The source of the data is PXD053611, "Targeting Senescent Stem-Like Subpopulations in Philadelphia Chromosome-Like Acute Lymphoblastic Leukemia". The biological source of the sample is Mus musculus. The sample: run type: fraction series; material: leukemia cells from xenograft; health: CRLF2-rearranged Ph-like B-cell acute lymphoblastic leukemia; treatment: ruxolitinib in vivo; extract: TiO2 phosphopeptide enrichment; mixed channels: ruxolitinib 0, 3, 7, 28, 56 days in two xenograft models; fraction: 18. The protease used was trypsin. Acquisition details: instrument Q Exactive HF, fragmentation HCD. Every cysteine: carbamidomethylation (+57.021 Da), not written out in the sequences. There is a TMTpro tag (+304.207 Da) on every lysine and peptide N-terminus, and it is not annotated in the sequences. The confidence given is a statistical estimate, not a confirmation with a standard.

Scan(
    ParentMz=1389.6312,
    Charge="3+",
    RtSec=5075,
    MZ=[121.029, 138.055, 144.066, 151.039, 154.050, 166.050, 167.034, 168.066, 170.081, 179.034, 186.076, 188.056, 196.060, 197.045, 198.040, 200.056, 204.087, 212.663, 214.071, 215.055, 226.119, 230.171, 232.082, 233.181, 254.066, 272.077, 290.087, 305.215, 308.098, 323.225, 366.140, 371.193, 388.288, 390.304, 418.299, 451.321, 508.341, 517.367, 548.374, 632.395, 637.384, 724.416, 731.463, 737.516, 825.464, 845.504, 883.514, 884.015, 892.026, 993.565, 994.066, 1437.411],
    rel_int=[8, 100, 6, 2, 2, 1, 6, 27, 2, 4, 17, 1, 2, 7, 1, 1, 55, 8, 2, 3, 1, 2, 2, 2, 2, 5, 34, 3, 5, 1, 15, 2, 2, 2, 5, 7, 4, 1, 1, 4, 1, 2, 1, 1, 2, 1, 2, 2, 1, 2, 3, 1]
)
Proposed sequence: IVDVNLTSEGK, glycosylated (about 2384 Da of glycan, composition uncertain)
ID confidence: 0.90
Other candidates: nothing close
Fragment assignments:
mz,ion
451.32,y1
508.34,y2
637.38,y3
724.42,y4
825.46,y5
418.30,b1
517.37,b2
632.40,b3
731.46,b4
845.50,b5
390.30,a1
138.06,oxonium HexNAc fragment
144.07,oxonium HexNAc fragment
168.07,oxonium HexNAc-2H2O
186.08,oxonium HexNAc-H2O
204.09,oxonium HexNAc
366.14,oxonium HexHexNAc
892.03,Y0++
993.57,Y1++
305.22,whole tag
994.07,Y1++ isotope